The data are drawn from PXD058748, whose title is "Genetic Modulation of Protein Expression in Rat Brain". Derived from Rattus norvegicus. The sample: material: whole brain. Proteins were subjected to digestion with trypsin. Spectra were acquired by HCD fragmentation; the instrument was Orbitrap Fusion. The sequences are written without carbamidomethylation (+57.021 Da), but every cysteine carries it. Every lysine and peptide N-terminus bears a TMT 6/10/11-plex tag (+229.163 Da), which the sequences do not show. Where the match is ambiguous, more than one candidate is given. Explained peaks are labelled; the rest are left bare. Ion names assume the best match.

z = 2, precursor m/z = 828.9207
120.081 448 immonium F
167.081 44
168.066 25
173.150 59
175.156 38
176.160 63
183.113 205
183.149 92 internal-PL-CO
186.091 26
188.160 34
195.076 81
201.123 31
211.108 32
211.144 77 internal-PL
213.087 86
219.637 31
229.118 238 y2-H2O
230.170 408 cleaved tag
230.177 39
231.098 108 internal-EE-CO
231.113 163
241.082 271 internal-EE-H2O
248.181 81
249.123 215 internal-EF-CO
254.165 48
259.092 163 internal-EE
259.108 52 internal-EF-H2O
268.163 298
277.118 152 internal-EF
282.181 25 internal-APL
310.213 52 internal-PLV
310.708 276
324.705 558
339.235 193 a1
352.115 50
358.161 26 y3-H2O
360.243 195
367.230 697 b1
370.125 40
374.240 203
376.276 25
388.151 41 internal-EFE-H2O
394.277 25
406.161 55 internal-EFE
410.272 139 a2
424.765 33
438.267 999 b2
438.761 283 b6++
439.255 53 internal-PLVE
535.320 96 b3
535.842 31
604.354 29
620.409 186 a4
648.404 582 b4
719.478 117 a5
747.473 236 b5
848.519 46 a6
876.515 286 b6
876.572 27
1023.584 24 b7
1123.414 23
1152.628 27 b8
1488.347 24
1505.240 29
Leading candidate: HAPLVEFEEEEV
Confidence in the match: 99%
Could also be: -
PTMs: only the fixed ones; Chemical formula: C72[13C]4H114N15[15N]O25; Calculated mass: 1655.8246 Da; Explained intensity: 68%; Cleavages seen: 8 of 11; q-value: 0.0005; Protein match: Methylcrotonoyl-CoA carboxylase subunit alpha, mitochondrial (Mccc1, Q5I0C3); Species: Rattus norvegicus; Residues whose order the peaks leave open: E9-V12